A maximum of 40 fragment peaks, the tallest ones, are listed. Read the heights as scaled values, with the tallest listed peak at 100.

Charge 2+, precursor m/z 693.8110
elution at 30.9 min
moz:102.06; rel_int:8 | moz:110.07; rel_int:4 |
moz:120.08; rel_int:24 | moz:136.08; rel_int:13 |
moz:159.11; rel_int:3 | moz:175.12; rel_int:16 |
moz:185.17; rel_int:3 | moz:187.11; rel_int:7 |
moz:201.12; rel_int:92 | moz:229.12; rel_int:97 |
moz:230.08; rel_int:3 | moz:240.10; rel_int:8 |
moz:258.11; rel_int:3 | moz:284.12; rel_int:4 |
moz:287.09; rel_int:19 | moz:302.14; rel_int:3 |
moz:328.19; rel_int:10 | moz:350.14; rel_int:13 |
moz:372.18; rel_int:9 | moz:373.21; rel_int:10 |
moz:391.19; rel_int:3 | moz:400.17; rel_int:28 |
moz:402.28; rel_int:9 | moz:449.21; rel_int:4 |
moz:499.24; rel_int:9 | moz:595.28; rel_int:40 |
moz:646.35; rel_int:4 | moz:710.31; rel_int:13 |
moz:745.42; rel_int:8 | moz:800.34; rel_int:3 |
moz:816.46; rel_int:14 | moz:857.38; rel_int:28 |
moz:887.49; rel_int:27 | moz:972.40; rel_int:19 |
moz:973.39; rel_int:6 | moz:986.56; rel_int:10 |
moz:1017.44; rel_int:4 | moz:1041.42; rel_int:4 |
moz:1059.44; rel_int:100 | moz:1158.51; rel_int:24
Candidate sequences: {"DLVSDFDGFSER": 0.99}
PTMs: none
Formula: C60H87N15O23
Error: -1.8 ppm
Bonds covered: 8 of 11
Observed mass: 1385.607 Da
Fragment ions:
* 175.12 = y1
* 391.19 = y3
* 595.28 = y5
* 710.31 = y6
* 857.38 = y7
* 972.40 = y8
* 1059.44 = y9
* 1158.51 = y10
* 229.12 = b2
* 328.19 = b3
* 1041.42 = y9-H2O
* 201.12 = a2
* 159.11 = int VS-CO
* 187.11 = int VS
* 284.12 = int VSD-H2O
* 302.14 = int VSD
* 350.14 = int SDF
* 449.21 = int VSDF
* 102.06 = Imm-E
* 120.08 = Imm-F

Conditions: The biological material was derived from Homo sapiens. Experimental condition: run type: fraction series; strain: Hep3B; material: cells; health: hepatocellular carcinoma; method: Q Exactive, data-dependent LC-MS/MS; fraction: fraction 22. Fragmentation = HCD.